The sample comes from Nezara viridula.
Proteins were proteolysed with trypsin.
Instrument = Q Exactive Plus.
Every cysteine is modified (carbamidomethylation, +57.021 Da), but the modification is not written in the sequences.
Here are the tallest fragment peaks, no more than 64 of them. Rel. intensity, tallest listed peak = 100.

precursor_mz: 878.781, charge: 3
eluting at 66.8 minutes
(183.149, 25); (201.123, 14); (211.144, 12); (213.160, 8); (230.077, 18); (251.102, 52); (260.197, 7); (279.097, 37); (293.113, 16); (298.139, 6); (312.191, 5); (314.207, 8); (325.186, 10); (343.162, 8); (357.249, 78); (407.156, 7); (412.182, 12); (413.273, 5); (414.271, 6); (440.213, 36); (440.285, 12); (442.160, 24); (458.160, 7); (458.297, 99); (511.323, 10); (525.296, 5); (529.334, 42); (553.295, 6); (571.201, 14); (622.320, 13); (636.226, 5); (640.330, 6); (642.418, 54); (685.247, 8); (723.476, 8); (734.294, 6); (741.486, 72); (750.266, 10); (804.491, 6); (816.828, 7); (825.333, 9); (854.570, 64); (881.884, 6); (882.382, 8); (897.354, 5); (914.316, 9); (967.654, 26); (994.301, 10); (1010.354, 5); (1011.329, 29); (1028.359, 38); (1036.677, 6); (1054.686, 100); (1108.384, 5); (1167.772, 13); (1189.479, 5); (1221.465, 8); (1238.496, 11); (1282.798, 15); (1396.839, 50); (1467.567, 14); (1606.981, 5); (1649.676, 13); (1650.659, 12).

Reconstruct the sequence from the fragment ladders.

Neutral mass 2633.321 Da (precursor m/z 878.781, 3+).

y fragments, read from the C-terminus, starting with one water and one proton (19.018):
y2 260.197: +241.179 = a gap that may be K + L/I (this step gives no order)
y3 357.249: +97.052 = P
y4 458.297: +101.048 = T
y5 529.334: +71.037 = A
y6 642.418: +113.084 = L/I
y7 741.486: +99.068 = V
y8 854.570: +113.084 = L/I
y9 967.654: +113.084 = L/I
y10 1054.686: +87.032 = S
y11 1167.772: +113.086 = L/I
y12 1282.798: +115.026 = D
y13 1396.839: +114.041 = N
y15 1606.981: +210.142 = a gap that may be L/I + P (this step gives no order)
Step from the last y ion to MH+: 1027.35 = a gap, left open

b ions, from the N-terminus, starting at a proton (1.007):
b2 279.097: +278.090 = a gap that may be D + Y, or F + M, or M + M(+15.99) (this step gives no order)
b3 442.160: +163.063 = Y
b4 571.201: +129.041 = E
b5 685.247: +114.046 = N
b7 914.316: +229.069 = a gap that may be D + N (this step gives no order)
b8 1028.359: +114.043 = N
b10 1238.496: +210.137 = a gap that may be L/I + P (this step gives no order)
b12 1467.567: +229.071 = a gap that may be D + N (this step gives no order)

That gives [278.090]YEN[229.069]N[210.137]NDLSLLVLATP[241.179]; these steps do not settle the rest. L = Leu or Ile.

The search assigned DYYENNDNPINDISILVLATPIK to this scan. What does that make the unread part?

The gap of 278.090 is DY, calculated 278.090.
The gap of 229.069 is ND, calculated 229.070.
The gap of 210.137 is PI, calculated 210.137.
The gap of 241.179 is IK, calculated 241.179.
The whole peptide comes to 2633.322 Da, against 2633.321 measured.

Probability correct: 0.99
Interpreted peaks:
- y(2), 260.20
- y(3), 357.25
- y(4), 458.30
- y(5), 529.33
- y(6), 642.42
- y(7), 741.49
- y(8), 854.57
- y(9), 967.65
- y(10), 1054.69
- y(11), 1167.77
- y(12), 1282.80
- y(13), 1396.84
- y(15), 1606.98
- b(2), 279.10
- b(3), 442.16
- b(4), 571.20
- b(5), 685.25
- b(7), 914.32
- b(8), 1028.36
- b(10), 1238.50
- b(12), 1467.57
- y(4)-H2O, 440.29
- y(5)-H2O, 511.32
- y(7)-H2O, 723.48
- y(10)-H2O, 1036.68
- b(8)-H2O, 1010.35
- b(8)-NH3, 1011.33
- b(9)-NH3, 1108.38
- b(10)-NH3, 1221.47
- b(14)-H2O, 1649.68
- b(14)-NH3, 1650.66
- a(2), 251.10
- int. PI-CO, 183.15
- int. IS, 201.12
- int. PI, 211.14
- int. LV, 213.16
- int. ND, 230.08
- int. YE, 293.11
- int. TPI, 312.19
- int. ISI, 314.21
- int. NPI, 325.19
- int. IND, 343.16
- int. YEN, 407.16
- int. SILV, 413.27
- int. DNPI, 440.21
- int. NNDN, 458.16
- int. PINDI, 553.30
- int. PINDIS, 640.33